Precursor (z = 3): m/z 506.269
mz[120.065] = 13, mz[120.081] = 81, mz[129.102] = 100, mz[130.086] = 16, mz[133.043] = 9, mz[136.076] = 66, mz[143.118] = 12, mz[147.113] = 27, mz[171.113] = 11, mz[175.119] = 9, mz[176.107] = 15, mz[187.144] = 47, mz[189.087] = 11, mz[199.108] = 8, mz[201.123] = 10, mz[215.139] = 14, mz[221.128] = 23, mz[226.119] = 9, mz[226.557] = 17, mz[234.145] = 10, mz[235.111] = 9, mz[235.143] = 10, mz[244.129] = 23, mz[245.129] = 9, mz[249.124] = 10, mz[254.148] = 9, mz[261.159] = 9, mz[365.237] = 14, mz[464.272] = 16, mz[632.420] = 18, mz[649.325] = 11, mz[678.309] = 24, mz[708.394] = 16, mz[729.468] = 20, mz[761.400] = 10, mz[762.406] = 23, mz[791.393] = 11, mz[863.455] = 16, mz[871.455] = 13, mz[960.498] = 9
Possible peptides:
#1 RHGIPFYVAAPTST | fair
What each peak is: 120.065: y1 | 120.081: imm F | 136.076: imm Y | 189.087: y2-18 | 464.272: b4 | 708.394: b6 | 791.393: y8-18 | 871.455: b7

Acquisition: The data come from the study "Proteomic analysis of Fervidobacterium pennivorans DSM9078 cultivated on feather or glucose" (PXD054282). The biological source of the sample is Fervidobacterium pennivorans DSM 9078. Experimental condition: strain: DSM 9078; genome: CP003260. Digest: trypsin. For these measurements the instrument was Orbitrap Exploris 480.